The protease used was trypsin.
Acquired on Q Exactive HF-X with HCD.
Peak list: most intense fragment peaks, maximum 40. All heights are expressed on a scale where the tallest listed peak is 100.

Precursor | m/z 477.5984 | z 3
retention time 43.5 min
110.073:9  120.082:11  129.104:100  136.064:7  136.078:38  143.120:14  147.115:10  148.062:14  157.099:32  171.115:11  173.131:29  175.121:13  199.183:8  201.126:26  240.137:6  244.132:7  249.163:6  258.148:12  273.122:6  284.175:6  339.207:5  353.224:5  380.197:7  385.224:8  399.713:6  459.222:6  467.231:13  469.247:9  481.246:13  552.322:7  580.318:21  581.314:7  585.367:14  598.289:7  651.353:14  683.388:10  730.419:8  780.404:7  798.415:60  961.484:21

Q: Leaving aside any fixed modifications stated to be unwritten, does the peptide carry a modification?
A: Reportable modification: yes; deamidation on N7.

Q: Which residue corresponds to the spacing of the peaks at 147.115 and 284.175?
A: The residue mass of histidine (H) is 137.059, which matches the gap of 137.060.

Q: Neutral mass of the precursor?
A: 1429.773 Da [(m/z − 1.00728) × 3].

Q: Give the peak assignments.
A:
| m/z | ion |
|---|---|
| 110.073 | imm H |
| 129.104 | a2 |
| 136.078 | imm Y |
| 143.120 | int GL-CO |
| 147.115 | y1 |
| 157.099 | b2 |
| 171.115 | int GL |
| 173.131 | int LS-CO |
| 201.126 | int LS |
| 240.137 | int GLS-H2O |
| 258.148 | int GLS |
| 284.175 | y2 |
| 339.207 | b4-H2O |
| 385.224 | y3 |
| 399.713 | y7(2+) |
| 481.246 | y8(2+) |
| 683.388 | y6 |
| 780.404 | y7-H2O |
| 798.415 | y7 |
| 961.484 | y8 |

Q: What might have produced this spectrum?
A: VGLSLYN[+0.9840]GQITHK
Posterior probability: 99%

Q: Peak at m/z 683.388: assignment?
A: What appears at m/z 683.388 is y6, namely the last 6 residues (GQITHK), charge 1+.